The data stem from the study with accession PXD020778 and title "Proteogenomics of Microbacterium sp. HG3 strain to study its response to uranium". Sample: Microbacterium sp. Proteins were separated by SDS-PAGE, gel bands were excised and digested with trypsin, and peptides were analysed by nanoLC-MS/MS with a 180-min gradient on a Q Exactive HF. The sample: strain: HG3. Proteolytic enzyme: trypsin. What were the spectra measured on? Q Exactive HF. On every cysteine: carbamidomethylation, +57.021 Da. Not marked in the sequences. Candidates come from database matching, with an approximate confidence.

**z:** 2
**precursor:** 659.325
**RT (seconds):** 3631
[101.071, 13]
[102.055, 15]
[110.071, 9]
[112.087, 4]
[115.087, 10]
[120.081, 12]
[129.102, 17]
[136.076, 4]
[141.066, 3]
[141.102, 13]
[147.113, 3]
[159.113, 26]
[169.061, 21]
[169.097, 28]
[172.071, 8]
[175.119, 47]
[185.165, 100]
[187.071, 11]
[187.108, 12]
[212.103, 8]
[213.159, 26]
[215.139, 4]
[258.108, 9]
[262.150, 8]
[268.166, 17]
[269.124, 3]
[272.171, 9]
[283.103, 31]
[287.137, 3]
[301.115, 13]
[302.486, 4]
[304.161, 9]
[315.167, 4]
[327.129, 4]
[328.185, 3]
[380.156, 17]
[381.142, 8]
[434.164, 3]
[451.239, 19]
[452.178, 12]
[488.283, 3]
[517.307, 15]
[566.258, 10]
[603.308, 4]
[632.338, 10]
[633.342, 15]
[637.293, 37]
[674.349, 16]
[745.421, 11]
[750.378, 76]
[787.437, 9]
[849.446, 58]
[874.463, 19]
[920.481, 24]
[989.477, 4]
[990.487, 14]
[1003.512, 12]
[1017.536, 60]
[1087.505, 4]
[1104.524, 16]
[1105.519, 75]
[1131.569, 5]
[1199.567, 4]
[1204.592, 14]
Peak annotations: a1 (102.055) | immonium R-NH3 (112.087) | immonium F (120.081) | int PA-CO (141.102) | b2-H2O (169.061) | int PA (169.097) | int GN (172.071) | y1 (175.119) | int VL-CO (185.165) | b2 (187.071) | int NP (212.103) | int VL (213.159) | int PAV (268.166) | int GNP (269.124) | b3-H2O (283.103) | y2-NH3 (287.137) | b3 (301.115) | y2 (304.161) | b4-H2O (380.156) | b4-NH3 (381.142) | b5-NH3 (452.178) | y4 (566.258) | y5 (637.293) | y6 (750.378) | y7 (849.446) | y8 (920.481) | y9 (1017.536) | y10 (1131.569)
Putative peptide: EGNPAVLADFER (0.99)
Theoretical neutral mass: 1316.6361 Da | Cleavages seen: 9 of 11 | Protein match: SDR family NAD(P)-dependent oxidoreductase (NMQ05_16210, A0ACD4B5D3) | Precursor neutral mass: 1316.635 Da